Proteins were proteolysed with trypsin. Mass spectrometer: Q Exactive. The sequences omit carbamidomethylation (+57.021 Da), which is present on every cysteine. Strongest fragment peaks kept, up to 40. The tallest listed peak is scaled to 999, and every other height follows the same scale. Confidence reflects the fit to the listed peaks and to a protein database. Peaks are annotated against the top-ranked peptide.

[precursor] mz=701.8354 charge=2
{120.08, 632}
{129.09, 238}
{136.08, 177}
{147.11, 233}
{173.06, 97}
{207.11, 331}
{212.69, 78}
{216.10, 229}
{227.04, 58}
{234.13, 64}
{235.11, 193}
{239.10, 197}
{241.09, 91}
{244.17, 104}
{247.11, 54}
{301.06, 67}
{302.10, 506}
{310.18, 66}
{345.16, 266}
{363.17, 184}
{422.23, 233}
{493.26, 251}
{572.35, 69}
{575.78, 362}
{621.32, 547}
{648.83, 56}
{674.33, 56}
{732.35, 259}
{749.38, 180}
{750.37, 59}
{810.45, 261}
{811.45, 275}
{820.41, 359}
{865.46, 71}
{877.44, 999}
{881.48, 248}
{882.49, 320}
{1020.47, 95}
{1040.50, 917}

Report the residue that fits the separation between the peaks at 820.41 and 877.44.
The peaks are 57.03 apart, matching glycine (G) with residue mass 57.02.

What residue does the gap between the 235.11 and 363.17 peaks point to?
Delta = 128.06; match: glutamine (Q) (residue mass 128.06).

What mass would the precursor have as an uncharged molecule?
The m/z less the proton mass (1.00728), all multiplied by 2, is 1401.656 Da.

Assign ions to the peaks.
120.08 (imm(F)) | 136.08 (imm(Y)) | 147.11 (y1) | 207.11 (a2) | 216.10 (internal SQ) | 235.11 (b2) | 345.16 (b3-H2O) | 363.17 (b3) | 422.23 (y4) | 493.26 (y5) | 575.78 (y12-H2O 2+) | 621.32 (y7) | 732.35 (y8-NH3) | 749.38 (y8) | 820.41 (y9) | 877.44 (y10) | 1040.50 (y11)

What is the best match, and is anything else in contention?
FSQYGAQGAASSTK, probability 99%